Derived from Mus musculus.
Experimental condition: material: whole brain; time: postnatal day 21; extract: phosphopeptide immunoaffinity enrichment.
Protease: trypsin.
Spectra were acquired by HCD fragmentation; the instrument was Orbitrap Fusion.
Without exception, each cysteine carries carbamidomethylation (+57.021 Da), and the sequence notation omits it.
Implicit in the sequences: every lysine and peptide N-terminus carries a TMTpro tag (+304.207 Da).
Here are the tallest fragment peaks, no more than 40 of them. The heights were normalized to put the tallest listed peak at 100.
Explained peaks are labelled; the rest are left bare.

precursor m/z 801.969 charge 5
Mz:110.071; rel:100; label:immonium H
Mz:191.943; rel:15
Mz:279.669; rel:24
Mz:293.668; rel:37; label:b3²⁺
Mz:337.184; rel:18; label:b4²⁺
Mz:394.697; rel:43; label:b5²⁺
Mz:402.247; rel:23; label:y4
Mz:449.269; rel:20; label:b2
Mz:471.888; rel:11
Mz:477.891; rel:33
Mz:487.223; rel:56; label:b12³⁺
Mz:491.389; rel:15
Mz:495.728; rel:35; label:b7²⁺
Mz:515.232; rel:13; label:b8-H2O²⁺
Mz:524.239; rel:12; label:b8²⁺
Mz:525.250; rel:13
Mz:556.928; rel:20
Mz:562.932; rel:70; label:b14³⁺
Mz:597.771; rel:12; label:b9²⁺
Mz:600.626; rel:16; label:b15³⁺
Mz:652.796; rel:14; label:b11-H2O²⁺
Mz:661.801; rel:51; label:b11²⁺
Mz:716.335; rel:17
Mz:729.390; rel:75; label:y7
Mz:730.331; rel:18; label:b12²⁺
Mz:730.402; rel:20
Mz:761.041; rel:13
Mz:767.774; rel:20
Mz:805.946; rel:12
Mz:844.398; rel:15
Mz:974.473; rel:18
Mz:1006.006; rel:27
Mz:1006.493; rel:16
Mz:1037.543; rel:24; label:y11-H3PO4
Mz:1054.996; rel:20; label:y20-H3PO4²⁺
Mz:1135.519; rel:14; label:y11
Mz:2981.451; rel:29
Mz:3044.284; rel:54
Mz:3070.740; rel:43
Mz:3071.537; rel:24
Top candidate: SGHSDSN[+0.9840]GFAGHINLPDLVQQS[+79.9663]HSPAGT[+79.9663]PTEGLGR
Probability correct: 0.90
Mods: deamidation on N7, phosphorylation on S22 and phosphorylation on T28
Chemical formula: C157[13C]7H256N48[15N]2O63P2
Calculated mass: 4004.8016 Da
Matched intensity: 60%
Bond coverage: 14 of 34
Source protein: Traf2 and NCK-interacting protein kinase (Tnik, P83510)
Protein positions: 878-912
Neutral mass: 4004.809 Da